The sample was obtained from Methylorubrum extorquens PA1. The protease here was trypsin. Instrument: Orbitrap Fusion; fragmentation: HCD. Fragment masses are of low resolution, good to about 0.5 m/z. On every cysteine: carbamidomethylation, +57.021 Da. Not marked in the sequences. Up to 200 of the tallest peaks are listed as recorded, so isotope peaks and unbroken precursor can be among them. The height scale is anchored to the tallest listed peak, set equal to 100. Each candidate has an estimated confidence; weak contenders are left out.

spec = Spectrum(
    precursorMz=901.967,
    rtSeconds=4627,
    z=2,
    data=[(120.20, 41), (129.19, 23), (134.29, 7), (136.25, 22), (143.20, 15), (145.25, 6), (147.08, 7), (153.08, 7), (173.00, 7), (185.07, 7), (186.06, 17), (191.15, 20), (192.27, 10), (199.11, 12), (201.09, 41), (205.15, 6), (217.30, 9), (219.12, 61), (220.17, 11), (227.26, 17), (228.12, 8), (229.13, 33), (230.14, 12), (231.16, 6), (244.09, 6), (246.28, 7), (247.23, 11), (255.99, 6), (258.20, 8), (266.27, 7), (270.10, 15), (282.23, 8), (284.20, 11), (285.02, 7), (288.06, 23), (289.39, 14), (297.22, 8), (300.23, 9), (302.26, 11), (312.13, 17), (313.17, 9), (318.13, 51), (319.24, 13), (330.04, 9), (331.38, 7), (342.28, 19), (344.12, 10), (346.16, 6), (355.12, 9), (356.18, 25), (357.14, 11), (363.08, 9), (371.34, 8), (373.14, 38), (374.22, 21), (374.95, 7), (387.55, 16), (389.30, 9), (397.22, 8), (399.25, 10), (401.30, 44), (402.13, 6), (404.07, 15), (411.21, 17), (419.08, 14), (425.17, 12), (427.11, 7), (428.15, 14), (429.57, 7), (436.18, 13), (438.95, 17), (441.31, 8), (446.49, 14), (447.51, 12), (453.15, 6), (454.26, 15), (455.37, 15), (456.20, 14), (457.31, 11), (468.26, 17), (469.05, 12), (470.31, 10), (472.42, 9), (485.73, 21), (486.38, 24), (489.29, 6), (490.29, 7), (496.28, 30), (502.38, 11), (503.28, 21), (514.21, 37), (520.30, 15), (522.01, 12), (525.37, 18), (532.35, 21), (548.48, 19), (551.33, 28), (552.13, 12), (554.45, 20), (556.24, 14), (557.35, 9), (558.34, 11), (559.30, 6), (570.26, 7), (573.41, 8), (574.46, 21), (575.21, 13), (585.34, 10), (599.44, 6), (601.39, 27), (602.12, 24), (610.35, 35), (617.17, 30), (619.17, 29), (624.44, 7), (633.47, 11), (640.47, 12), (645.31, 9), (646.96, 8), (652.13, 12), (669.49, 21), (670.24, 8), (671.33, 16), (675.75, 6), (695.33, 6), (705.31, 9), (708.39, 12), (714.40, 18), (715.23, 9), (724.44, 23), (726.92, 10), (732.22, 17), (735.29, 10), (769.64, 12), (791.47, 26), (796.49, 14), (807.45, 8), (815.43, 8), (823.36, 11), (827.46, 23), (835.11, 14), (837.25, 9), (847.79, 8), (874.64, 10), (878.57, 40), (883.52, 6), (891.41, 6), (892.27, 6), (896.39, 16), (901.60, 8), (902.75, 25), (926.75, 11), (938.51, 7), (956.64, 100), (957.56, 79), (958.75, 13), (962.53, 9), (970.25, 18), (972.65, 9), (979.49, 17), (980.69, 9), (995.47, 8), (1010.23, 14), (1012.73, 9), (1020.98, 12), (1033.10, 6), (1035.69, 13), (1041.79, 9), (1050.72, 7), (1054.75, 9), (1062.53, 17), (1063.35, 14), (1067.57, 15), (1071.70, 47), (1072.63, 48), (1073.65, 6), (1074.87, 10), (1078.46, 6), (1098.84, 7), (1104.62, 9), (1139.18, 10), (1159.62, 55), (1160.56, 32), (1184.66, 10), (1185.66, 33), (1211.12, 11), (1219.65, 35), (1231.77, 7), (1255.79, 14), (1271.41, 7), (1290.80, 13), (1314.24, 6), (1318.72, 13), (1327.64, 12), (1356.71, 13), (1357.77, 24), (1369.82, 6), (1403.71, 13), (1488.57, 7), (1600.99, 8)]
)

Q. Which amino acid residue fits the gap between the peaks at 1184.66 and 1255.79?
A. For a gap of 71.13, the match is alanine (A), with residue mass 71.04.

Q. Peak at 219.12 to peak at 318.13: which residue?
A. The difference is 99.01, which corresponds to valine (V), residue mass 99.07.

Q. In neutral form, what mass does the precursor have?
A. 1801.919 Da, i.e. (m/z − 1.00728) × 2.

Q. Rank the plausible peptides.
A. AFVETALDPENLDAAVK, probability 0.95

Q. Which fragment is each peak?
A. 120.20 imm(F) | 129.19 y1-H2O | 147.08 y1 | 191.15 a2 | 201.09 b2-H2O | 219.12 b2 | 229.13 y2-NH3 | 246.28 y2 | 300.23 b3-H2O or y3-NH3 | 318.13 b3 | 503.28 y5 | 520.30 a5 | 548.48 b5 | 599.44 y6-NH3 | 601.39 b6-H2O | 619.17 b6 | 714.40 b7-H2O | 715.23 b7-H2O isotope | 732.22 b7 | 938.51 y9-H2O | 956.64 y9 | 1071.70 y10 | 1184.66 y11 | 1255.79 y12 | 1356.71 y13

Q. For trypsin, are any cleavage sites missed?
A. No.